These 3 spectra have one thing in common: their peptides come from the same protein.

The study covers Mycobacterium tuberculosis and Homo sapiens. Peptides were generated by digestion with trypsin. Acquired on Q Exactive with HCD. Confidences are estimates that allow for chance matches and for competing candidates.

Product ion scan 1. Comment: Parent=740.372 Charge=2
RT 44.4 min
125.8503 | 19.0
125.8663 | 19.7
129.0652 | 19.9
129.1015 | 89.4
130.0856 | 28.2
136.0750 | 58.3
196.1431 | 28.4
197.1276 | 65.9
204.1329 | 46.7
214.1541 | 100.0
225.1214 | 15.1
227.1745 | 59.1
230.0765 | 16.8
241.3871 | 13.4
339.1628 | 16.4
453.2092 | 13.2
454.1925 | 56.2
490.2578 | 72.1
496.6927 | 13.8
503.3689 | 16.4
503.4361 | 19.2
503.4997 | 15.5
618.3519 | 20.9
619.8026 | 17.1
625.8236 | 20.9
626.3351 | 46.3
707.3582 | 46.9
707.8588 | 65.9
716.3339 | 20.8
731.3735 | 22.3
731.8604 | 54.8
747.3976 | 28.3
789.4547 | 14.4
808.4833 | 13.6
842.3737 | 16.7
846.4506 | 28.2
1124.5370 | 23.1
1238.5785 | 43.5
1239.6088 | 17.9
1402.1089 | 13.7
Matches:
1) QINDYVEKGTQGK	0.99
Identified fragments: a2+ = 214.15 | y1-H2O+ = 129.10 | y5+ = 490.26 | immonium Y = 136.08 | b4-NH3+ = 454.19 | parent-NH3++ = 731.86 | y2+ = 204.13 | y11+ = 1238.58 | y7+ = 747.40 | y1-NH3+ = 130.09 | y8+ = 846.45 | y10+ = 1124.54 | parent-H2O++ = 731.37 | y6+ = 618.35 | b6-NH3+ = 716.33 | y11++ = 619.80 | int. ND = 230.08 | b3-NH3+ = 339.16 | b2-NH3+ = 225.12 | b4-H2O+ = 453.21

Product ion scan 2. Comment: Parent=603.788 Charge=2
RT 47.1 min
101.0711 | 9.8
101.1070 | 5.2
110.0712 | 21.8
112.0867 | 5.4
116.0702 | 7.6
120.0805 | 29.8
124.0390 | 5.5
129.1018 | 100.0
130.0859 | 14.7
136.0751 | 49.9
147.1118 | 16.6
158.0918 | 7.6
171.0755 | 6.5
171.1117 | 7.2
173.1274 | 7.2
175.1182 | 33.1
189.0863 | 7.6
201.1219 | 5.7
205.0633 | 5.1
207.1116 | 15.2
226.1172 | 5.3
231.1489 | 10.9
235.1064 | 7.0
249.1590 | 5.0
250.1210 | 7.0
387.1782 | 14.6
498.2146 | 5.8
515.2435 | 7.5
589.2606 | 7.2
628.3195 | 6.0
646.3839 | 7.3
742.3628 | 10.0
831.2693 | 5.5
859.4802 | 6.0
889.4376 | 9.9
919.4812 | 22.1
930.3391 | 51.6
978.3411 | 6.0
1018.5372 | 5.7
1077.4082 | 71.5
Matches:
1) LGM[Oxidation]FNIQHCK	0.99
Identified fragments: y1-H2O+ = 129.10 | immonium F = 120.08 | immonium H = 110.07 | y1+ = 147.11 | y1-NH3+ = 130.09 | y3+ = 387.18 | y6+ = 742.36 | y7+ = 889.44 | immonium Q = 101.07 | b2+ = 171.11 | y2+ = 250.12 | y5+ = 628.32 | y4-NH3+ = 498.21 | immonium K = 101.11

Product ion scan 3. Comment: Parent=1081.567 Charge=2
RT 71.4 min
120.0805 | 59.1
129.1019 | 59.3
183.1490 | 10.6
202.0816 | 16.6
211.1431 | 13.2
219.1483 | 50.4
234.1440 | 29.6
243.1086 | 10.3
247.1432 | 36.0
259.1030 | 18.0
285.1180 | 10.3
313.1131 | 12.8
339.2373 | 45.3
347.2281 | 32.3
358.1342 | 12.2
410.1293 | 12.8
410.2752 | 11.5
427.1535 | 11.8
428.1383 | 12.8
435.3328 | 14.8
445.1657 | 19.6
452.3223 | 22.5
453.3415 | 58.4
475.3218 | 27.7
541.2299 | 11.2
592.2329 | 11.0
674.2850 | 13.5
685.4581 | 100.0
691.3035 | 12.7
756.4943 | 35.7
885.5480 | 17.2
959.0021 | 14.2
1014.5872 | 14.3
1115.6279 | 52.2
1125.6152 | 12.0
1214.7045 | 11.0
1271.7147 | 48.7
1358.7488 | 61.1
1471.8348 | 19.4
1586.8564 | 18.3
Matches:
1) VFSNGADLSGVTEEAPLKLSK	0.99
Identified fragments: y6+ = 685.46 | y13+ = 1358.75 | y1-H2O+ = 129.10 | immonium F = 120.08 | y10+ = 1115.63 | a2+ = 219.15 | y12+ = 1271.71 | int. PLK = 339.24 | b2+ = 247.14 | y7+ = 756.49 | y3+ = 347.23 | y2+ = 234.14 | y4+ = 475.32 | int. PLKL = 452.32 | y14+ = 1471.83 | y15+ = 1586.86 | int. SNG = 259.10 | int. SN = 202.08 | y9+ = 1014.59 | int. PL = 211.14 | b7+ = 691.30 | int. NGAD = 358.13 | int. APLK = 410.28 | y11+ = 1214.70 | int. PL-CO = 183.15 | int. NGA = 243.11

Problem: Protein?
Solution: Alpha-1-antitrypsin (SERPINA1, P01009, Homo sapiens).

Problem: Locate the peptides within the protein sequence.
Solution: QINDYVEKGTQGK (180-192), LGMFNIQHCK (248-257), VFSNGADLSGVTEEAPLKLSK (335-355).

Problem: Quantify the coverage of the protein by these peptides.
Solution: The peptides include 44 of the 418 residues of the protein (11%).